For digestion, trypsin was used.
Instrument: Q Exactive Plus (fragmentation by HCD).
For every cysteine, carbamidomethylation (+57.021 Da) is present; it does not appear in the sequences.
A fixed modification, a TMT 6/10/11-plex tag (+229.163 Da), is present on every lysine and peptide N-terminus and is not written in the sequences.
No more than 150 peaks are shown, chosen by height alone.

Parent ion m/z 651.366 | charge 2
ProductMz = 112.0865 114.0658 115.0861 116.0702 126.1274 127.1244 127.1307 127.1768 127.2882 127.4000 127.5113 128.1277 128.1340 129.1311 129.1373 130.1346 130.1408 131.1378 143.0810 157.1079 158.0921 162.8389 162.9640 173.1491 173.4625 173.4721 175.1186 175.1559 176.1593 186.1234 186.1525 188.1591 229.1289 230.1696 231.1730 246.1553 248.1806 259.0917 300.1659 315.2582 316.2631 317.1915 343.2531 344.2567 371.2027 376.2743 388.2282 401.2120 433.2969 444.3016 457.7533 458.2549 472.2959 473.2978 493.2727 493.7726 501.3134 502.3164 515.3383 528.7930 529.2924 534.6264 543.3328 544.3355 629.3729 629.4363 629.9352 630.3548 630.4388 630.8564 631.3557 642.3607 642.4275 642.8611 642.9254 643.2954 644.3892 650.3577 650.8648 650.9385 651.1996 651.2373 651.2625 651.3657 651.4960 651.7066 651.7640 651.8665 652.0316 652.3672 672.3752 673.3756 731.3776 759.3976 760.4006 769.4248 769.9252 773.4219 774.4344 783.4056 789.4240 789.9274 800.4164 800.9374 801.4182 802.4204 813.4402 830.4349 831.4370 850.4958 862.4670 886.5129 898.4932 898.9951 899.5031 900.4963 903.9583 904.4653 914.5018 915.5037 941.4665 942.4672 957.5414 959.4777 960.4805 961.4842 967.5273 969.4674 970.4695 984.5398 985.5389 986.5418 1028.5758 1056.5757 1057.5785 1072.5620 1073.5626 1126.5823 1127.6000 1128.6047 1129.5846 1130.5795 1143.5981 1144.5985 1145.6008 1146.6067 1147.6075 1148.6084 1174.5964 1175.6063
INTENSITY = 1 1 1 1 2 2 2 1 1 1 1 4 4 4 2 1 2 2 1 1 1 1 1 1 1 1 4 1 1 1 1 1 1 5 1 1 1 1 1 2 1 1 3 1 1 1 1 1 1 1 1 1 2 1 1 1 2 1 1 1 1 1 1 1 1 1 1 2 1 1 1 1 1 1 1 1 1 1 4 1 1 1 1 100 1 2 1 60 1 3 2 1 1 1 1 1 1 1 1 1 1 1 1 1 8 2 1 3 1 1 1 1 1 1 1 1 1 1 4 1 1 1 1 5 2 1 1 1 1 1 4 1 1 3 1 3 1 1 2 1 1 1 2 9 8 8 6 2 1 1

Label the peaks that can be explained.
y1 +R	175.12
y2 +A	246.16
y3 +A	317.19
y4 +A	388.23
y5 +L	501.31
y6 +E	630.35
y7 +E	759.40
y8 +A	830.43
y9 +E	959.48
b1 +I	343.25
b2 +E	472.30
b3 +A	543.33
b4 +E	672.38
b5 +E	801.42
b6 +L	914.50
b7 +A	985.54
b8 +A	1056.58
y1-H2O	157.11
y1-NH3	158.09
y2-NH3	229.13
y3-NH3	300.17
y4-NH3	371.20
y9-H2O	941.47
b5-H2O	783.41
b7-H2O	967.53
a1	315.26
a2	444.30
a3	515.34
a5	773.42
a7	957.54
a8	1028.58
precursor-H2O++	642.36
precursor++	651.37
AA-CO internal	115.09
AA internal	143.08
EE internal	259.09
R-NH3 immonium	112.09
tag ion	230.17
reporter ion	126.13
reporter ion	127.12
reporter ion	127.13
reporter ion	128.13
reporter ion	128.13
reporter ion	129.13
reporter ion	129.14
reporter ion	130.13
reporter ion	130.14
reporter ion	131.14
tag ion isotope	231.17
a1 isotope	316.26
b1 isotope	344.26
b2 isotope	473.30
y5 isotope	502.32
b3 isotope	544.34
y6 isotope	631.36
precursor-H2O++ isotope	642.86
b4 isotope	673.38
y7 isotope	760.40
b5 isotope	802.42
y8 isotope	831.44
b6 isotope	915.50
y9-H2O isotope	942.47
y9 isotope	960.48
y9 2nd isotope	961.48
b7 isotope	986.54
b8 isotope	1057.58

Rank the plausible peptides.
IEAEELAAAR
Probability correct: 99%

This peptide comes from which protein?
Cytochrome oxidase c assembly-domain-containing protein (CTHT_0044980, G0S990, Chaetomium thermophilum), residues 156 to 165.

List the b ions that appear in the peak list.
b1, b2, b3, b4, b5, b6, b7 and b8.

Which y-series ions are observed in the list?
y1, y2, y3, y4, y5, y6, y7, y8 and y9.

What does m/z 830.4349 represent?
Ion y8 is the peak at m/z 830.4349: the last 8 residues (AEELAAAR), charge 1+.